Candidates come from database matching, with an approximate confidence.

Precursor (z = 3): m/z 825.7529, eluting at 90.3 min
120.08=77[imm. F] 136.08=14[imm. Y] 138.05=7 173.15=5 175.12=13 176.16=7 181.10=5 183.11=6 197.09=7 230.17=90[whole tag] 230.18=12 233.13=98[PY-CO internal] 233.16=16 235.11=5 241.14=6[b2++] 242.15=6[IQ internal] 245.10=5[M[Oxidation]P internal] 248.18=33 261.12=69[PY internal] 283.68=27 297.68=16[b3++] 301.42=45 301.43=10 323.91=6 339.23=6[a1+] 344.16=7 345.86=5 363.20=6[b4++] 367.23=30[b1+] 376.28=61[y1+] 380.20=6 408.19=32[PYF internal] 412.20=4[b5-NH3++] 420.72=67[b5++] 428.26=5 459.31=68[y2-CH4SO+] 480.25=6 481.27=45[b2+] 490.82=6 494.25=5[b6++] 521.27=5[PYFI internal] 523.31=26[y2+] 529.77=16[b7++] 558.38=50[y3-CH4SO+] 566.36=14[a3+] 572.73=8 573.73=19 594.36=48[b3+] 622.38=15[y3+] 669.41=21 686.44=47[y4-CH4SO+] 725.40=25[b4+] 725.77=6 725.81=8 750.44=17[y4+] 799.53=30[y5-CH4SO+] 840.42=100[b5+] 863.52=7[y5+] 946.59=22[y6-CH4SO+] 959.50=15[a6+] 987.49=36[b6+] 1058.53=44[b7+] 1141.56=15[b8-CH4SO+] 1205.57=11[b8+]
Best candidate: [TMT6plex]-HNIMDFAM[Oxidation]PYFIQVM[Oxidation]K[TMT6plex]
Conf.: 90%
Formula: C108[13C]8H177N23[15N]2O28S3
Matched intensity: 81%
Bond coverage: 13 of 15
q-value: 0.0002
Precursor neutral mass: 2474.237 Da
Residues whose order the peaks leave open: P9-F11

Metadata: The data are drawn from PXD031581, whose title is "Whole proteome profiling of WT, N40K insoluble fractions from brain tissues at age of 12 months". The sample originates from Mus musculus. Sample conditions: run type: fraction series; material: hippocampus; time: 12 months of age; extract: RIPA-insoluble fraction (8 M urea, 2% SDS); tmt mix: wild type and N40K transgenic; fraction: 36. Protease: trypsin. Instrument and fragmentation method: Q Exactive HF, HCD.